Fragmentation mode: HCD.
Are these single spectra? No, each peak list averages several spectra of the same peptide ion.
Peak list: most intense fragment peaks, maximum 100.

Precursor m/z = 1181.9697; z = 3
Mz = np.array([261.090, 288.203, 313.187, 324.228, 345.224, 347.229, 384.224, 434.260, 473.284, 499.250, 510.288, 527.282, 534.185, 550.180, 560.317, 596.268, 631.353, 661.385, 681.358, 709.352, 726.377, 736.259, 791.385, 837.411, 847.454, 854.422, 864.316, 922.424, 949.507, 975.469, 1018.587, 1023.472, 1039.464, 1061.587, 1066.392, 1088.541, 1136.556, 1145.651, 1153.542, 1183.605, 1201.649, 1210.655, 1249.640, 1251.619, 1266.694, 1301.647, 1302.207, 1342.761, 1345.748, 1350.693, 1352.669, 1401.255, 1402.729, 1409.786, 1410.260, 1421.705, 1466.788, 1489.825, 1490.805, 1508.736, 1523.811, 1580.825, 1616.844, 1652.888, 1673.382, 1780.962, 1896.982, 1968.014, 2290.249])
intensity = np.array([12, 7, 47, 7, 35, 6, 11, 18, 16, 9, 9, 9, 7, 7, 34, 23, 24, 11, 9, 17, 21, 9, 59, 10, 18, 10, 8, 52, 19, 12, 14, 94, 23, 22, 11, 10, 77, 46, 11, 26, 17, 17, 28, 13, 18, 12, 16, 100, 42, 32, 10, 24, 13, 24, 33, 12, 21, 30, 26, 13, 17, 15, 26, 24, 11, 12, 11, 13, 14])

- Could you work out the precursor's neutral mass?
  The m/z less the proton mass (1.00728), all multiplied by 3, is 3542.887 Da.

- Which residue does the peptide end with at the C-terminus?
  Lysine (K).

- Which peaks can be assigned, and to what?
  y3 at 347.23; y4 at 434.26; y6 at 661.39; y8 at 847.45; y10 at 1061.59; y13 at 1342.76; y14 at 1489.83; y15 at 1652.89; y16 at 1780.96; y21 at 2290.25; y21^2 at 1145.65; y23^2 at 1266.69; y24^2 at 1302.21; y25^2 at 1345.75; y26^2 at 1409.79; y29^2 at 1580.83; b3 at 313.19; b4 at 384.22; b5 at 499.25; b7 at 726.38; b8 at 854.42; y22-17^2 at 1201.65; y26-17^2 at 1401.26; b6-17 at 596.27; b7-17 at 709.35; b8-17 at 837.41; int(PIL) at 324.23; int(PILAD) at 510.29; y14+i at 1490.81

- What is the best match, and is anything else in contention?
  AQLADNLQSALEPILADKYFPALLTGEQVSSLK
Confidence: 99%
Lower-ranked matches: -

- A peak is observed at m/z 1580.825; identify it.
  The signal at m/z 1580.825 is annotated y29^2: the last 29 residues (DNLQSALEPILADKYFPALLTGEQVSSLK), charge 2+.